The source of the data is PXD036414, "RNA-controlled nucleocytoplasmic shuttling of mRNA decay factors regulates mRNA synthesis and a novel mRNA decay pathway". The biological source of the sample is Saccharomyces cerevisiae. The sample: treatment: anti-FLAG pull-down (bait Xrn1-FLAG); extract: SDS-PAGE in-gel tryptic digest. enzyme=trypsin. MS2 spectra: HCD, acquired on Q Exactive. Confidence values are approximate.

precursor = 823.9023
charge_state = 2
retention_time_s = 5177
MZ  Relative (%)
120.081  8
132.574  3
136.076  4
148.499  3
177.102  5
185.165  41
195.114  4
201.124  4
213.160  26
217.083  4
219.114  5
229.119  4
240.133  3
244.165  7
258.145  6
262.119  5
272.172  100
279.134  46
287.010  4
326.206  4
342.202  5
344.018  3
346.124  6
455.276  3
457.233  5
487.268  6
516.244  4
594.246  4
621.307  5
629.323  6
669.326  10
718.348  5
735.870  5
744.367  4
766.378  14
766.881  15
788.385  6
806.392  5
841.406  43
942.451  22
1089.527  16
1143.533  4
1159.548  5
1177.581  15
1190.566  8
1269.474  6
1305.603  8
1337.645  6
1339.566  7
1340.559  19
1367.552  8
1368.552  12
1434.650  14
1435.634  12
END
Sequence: IVEDTFTPDLEDPR 0.99
Calculated mass: 1645.7835 Da
Mass error: +4.0 ppm
Intensity explained: 56%
Cleavages seen: 10 of 13
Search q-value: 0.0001
From protein: Pre-rRNA-processing protein ESF1 (ESF1, Q06344)
Position in protein: 536-549
Taxon: Saccharomyces cerevisiae
Fragment ions: [(120.081, "immonium F"), (185.165, "a2"), (201.124, "int. VE-CO"), (213.160, "b2"), (217.083, "int. DT"), (229.119, "int. VE"), (272.172, "y2"), (342.202, "b3"), (346.124, "int. EDT"), (457.233, "b4"), (516.244, "y4"), (629.323, "y5"), (744.367, "y6"), (788.385, "b7-H2O"), (806.392, "b7"), (841.406, "y7"), (942.451, "y8"), (1089.527, "y9"), (1190.566, "y10"), (1305.603, "y11"), (1434.650, "y12")]